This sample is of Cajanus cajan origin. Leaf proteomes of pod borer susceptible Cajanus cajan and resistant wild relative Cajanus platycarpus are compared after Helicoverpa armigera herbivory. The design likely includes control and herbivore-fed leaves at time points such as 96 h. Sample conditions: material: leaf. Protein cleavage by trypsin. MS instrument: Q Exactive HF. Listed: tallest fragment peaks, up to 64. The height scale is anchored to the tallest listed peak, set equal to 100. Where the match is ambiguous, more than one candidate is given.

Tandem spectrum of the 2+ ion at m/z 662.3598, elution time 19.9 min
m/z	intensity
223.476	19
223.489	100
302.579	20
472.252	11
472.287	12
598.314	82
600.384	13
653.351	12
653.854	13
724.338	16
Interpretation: SLRDHDRPLSK - low, 60%
Measured neutral mass: 1322.705 Da
Labelled peaks: b4 472.252; y5 600.384; p-H2O^2 653.351; p-NH3^2 653.854; b6 724.338